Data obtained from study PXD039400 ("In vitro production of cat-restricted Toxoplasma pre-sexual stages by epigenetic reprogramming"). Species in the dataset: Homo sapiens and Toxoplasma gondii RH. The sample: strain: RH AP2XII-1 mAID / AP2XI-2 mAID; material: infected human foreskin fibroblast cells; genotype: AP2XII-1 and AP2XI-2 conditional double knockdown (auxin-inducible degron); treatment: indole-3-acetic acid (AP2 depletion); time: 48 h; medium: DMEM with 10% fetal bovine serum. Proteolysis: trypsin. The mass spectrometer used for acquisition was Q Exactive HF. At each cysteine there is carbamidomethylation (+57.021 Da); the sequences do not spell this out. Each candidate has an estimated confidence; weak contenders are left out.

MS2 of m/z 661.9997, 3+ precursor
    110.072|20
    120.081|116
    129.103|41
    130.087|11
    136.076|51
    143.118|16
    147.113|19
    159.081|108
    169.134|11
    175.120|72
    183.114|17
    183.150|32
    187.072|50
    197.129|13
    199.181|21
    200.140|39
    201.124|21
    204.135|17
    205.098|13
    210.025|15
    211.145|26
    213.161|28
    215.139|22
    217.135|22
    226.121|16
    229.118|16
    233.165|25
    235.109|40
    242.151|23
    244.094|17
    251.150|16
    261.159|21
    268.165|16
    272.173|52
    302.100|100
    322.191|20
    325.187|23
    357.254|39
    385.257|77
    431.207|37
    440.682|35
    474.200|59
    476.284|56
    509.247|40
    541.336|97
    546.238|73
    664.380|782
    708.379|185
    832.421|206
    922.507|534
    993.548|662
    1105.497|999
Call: DADFQDSVLATLAHDIPR [good]
Modifications: none
Theoretical neutral mass: 1982.9698 Da
Precursor error: +3.8 ppm
Share of listed intensity explained: 37%
Bonds covered: 8 of 17
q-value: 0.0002
Species: Toxoplasma gondii
Residues whose order the peaks leave open: D1-A2, F4-L9, T11-L12, A13-D15
Peak assignments: Imm-H 110.072, Imm-F 120.081, y1 175.120, b2 187.072, y2 272.173, b3 302.100, y3 385.257, y6 708.379, y8 922.507, y9 993.548